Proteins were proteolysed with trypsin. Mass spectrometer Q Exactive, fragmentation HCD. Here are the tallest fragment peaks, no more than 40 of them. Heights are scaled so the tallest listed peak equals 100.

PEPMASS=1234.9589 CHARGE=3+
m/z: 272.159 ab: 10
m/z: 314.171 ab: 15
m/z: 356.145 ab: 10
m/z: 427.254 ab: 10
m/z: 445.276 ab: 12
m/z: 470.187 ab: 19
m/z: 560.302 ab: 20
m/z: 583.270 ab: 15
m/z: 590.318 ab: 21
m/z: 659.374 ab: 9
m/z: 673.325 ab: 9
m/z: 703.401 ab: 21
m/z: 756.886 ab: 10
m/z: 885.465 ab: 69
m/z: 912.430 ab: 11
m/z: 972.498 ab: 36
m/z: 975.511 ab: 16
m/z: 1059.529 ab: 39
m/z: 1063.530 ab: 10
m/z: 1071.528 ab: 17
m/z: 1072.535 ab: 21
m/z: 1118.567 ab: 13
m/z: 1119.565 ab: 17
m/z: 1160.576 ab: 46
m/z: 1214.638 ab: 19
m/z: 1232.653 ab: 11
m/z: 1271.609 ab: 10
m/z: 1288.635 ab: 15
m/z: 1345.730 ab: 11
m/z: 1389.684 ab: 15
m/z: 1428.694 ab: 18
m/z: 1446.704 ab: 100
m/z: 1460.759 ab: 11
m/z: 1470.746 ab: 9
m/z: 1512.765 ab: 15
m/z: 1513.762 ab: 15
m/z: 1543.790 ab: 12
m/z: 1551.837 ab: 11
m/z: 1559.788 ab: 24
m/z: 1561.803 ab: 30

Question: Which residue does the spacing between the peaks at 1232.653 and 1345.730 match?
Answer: The two peaks differ by 113.077; this matches leucine or isoleucine (L/I), residue mass 113.084.

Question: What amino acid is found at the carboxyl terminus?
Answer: Lysine [K].

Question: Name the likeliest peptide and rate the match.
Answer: LAELYLGSQGSILDTPEENLIGTQTSSPEVDNLAK (99%)

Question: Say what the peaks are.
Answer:
internal-IGT	272.159
b3	314.171
internal-PEE	356.145
b4	427.254
y4	445.276
internal-PEEN	470.187
y5	560.302
internal-PEENL	583.270
b5	590.318
y6	659.374
b6	703.401
y8	885.465
y9	972.498
b9	975.511
y10	1059.529
y20^2	1071.528
b11	1119.565
y11	1160.576
b12-H2O	1214.638
b12	1232.653
y12-NH3	1271.609
y12	1288.635
b13	1345.730
y13	1389.684
y27^2	1428.694
y14	1446.704
b14	1460.759
b15-H2O	1543.790
y15	1559.788
b15	1561.803